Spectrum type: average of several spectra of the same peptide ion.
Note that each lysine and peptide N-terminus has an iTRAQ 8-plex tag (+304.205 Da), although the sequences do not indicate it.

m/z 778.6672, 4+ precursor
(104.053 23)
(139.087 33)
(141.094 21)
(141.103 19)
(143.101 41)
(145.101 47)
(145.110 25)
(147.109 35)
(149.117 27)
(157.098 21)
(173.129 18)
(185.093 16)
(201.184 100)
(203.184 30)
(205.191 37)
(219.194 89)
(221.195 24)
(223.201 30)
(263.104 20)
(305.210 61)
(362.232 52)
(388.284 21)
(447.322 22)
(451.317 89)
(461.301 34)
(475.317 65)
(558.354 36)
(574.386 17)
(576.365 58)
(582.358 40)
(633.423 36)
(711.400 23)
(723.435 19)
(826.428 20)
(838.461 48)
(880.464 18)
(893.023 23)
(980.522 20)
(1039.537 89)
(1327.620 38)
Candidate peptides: {"GLTFDSGGISIKPSEGMDEMK": 0.99}
Modifications: only the fixed ones | Formula: C114[13C]21H223N32[15N]3O43S2 | Monoisotopic mass: 3110.6396 Da | Intensity explained: 56% | Backbone bonds with an ion: 13 of 20 | Protein match: Cytosol aminopeptidase (pepA, P68767) | Residues: 271-291 | Protein's organism: Escherichia coli | Order taken from the database: S6-G8, S10-I11, P13-M17
Interpreted peaks: immonium M 104.05, int(PS-CO) 157.10, int(PS) 185.09, int(FD) 263.10, cleaved tag 305.21, b1 362.23, a2 447.32, y1 451.32, b2 475.32, b3-H2O 558.35, b3 576.37, y2 582.36, int(SIK) 633.42, y3 711.40, b4 723.44, y4 826.43, b5 838.46, y10++ 880.46, b12++ 893.02, y12++ 980.52, b8 1039.54, y9 1327.62

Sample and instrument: Sample species: Escherichia coli. The fragments were produced by HCD.